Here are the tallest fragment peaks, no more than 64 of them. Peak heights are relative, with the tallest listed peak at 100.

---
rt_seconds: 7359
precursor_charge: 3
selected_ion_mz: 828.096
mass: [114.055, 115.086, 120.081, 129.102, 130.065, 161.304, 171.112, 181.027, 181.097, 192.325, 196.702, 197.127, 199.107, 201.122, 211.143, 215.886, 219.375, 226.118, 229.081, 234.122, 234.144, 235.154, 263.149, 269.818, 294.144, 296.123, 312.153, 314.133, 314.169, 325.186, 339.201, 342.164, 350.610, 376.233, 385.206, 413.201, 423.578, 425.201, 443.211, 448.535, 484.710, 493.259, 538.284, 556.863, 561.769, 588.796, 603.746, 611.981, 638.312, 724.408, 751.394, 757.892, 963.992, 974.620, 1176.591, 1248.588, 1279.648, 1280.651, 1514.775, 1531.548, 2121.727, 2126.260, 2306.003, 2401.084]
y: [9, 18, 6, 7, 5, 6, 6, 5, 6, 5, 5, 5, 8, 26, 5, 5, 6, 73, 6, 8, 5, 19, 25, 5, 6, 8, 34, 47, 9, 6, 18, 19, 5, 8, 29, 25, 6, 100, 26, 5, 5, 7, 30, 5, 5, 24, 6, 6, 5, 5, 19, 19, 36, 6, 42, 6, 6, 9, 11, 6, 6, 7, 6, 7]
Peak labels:
  234.144 y2
  493.259 y5
  1176.591 y11
  588.796 y11++
  1514.775 y14
  757.892 y14++
  963.992 y18++
  114.055 b1
  229.081 b2
  342.164 b3
  443.211 b4
  129.102 y1-H2O
  425.201 b4-H2O
  538.284 b5-H2O
  314.169 a3
  296.123 internal PTD-H2O
  312.153 internal DVP
  314.133 internal PTD
  325.186 internal VPQ
  339.201 internal PQI
  413.201 internal PTDV
  638.312 internal PTDVPQ
Candidate: [+42.0106]-ADLTIPTDVPQIPQVDMISATSK (fairly high, 90%)
Modifications: acetylation on the N-terminus
Backbone bonds with an ion: 9 of 22
Order not shown by the fragments: P6-V9, P10-I12, P13-I18, S19-T21, S22-K23

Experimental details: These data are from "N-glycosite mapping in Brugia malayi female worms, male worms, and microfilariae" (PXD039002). Sample species: Brugia malayi. Sample conditions: material: whole worms; time: adult female; treatment: PNGase F deglycosylation in 18O water; extract: total tryptic peptides (no enrichment). Protease: trypsin. Mass spectrometer Q Exactive, fragmentation HCD.